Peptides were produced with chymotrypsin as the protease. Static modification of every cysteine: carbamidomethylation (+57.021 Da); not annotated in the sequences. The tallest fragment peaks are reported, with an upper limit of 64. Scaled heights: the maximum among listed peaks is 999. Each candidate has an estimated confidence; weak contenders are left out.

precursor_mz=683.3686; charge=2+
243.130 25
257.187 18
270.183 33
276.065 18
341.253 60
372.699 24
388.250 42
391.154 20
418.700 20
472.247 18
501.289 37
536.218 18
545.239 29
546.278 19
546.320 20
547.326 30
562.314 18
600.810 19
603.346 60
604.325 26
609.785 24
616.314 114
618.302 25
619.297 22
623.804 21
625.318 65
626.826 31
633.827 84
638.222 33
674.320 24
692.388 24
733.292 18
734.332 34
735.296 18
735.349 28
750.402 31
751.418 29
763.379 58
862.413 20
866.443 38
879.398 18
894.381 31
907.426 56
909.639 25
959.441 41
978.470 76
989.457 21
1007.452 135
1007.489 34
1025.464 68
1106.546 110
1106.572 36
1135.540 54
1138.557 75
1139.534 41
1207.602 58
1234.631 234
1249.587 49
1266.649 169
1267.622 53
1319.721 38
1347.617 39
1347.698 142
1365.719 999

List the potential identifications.
VKICDFGSAKQL [99%]

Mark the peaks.
1365.719 parent, 1234.631 b11, 1266.649 y11, 1007.452 y9-H2O, 616.314 b5, 633.827 y11^2, 978.470 b9, 1138.557 y10, 1025.464 y9, 625.318 y11-NH3^2, 603.346 y6, 341.253 b3, 763.379 b6, 907.426 b8, 388.250 y3, 501.289 b4, 1106.572 b10, 750.402 y7, 243.130 y2-NH3, 546.320 y5, 536.218 internal ICDF

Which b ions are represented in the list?
b3, b4, b5, b6, b8, b9, b10 and b11.